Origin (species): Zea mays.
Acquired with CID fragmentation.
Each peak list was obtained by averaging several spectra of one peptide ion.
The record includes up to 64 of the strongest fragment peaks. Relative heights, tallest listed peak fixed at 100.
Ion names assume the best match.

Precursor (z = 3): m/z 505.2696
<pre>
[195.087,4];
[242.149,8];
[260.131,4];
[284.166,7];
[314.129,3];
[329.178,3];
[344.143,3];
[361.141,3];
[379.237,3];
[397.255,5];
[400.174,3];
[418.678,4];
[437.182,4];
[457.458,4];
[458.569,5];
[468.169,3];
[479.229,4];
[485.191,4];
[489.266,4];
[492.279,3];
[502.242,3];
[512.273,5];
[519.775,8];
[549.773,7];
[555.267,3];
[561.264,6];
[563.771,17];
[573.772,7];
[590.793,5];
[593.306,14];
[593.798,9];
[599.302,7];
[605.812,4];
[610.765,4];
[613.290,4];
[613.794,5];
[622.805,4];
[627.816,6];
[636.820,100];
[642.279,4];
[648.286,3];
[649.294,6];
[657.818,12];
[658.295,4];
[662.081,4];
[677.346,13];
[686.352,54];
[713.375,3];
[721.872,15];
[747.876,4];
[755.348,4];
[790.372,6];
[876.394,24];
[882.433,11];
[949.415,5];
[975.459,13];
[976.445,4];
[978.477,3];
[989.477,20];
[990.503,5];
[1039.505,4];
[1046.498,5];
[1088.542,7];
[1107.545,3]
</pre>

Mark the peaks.
* 242.149 = b3
* 284.166 = y2
* 329.178 = b4
* 379.237 = y3-H2O
* 397.255 = y3
* 512.273 = y4
* 519.775 = y8 2+
* 593.306 = y9 2+
* 593.798 = y9 2+ iso1
* 627.816 = y10-H2O 2+
* 636.820 = y10 2+
* 677.346 = y11-H2O 2+
* 686.352 = y11 2+
* 713.375 = y12-NH3 2+
* 721.872 = y12 2+
* 882.433 = y7

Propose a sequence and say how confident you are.
  AAVSFRPC(cam)IDIHK (99%)